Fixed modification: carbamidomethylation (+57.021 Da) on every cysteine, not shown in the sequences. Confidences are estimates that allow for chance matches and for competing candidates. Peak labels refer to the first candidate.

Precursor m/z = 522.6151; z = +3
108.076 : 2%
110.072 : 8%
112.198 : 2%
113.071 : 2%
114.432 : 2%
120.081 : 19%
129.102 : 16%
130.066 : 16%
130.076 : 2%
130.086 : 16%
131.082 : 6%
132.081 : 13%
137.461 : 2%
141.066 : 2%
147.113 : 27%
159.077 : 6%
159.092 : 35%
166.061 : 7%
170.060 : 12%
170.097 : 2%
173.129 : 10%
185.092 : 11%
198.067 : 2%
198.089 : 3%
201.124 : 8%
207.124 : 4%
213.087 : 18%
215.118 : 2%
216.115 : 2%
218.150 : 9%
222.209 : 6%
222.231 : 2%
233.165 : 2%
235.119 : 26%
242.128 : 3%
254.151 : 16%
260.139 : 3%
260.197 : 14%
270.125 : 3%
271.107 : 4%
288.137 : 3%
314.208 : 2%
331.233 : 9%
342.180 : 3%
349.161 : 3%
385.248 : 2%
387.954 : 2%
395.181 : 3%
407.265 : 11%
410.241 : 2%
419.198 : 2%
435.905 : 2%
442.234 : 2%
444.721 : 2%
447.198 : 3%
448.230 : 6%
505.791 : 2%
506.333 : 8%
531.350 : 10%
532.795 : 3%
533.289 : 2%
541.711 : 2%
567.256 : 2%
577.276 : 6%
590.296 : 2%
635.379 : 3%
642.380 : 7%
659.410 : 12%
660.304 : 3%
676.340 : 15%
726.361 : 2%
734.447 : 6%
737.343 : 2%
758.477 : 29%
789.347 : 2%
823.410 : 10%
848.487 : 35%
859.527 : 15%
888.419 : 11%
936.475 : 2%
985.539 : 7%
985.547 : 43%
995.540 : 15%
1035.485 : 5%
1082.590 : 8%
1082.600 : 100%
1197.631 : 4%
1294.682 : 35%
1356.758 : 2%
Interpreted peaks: y9 = 1082.600, y8 = 985.547, y11 = 1294.682, y7 = 848.487, y1 = 147.113, internal-PH = 235.119, F immonium = 120.081, internal-PD = 213.087, y1-NH3 = 130.086, b3-H2O = 254.151, y1-H2O = 129.102, internal-PHNVEV = 676.340, y2 = 260.197, y3 = 407.265, internal-PD-CO = 185.092, internal-SI-CO = 173.129, H immonium = 110.072, y4 = 506.333, internal-SI = 201.124, internal-PHNV = 448.230, y6 = 734.447, b2 = 159.077, internal-PHNVE = 577.276, a2 = 131.082, internal-PH-CO = 207.124, y10 = 1197.631, internal-PHN = 349.161, y9-H2O++ = 532.795, internal-PDPH = 447.198, y5 = 635.379, b2-H2O = 141.066, y9-NH3++ = 533.289
Candidate: ASIPDPHNVEVFLK [high, 99%]
PTMs: none
Chemical formula: C72H112N18O21
Precursor mass error: -0.9 ppm
Intensity explained: 61%
Bond coverage: 12 of 13
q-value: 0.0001
Observed mass: 1564.823 Da
Order not shown by the fragments: A1-S2

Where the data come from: Sample from Verticillium dahliae JR2. Conditions of this sample: strain: JR2; material: mycelium; medium: potato dextrose medium; time: 72 h growth; extract: GFP-Trap affinity pull-down. Digestion: trypsin. Tandem mass spectra were obtained on Q Exactive HF. Charge deconvolution was applied to those fragments whose charge was readable.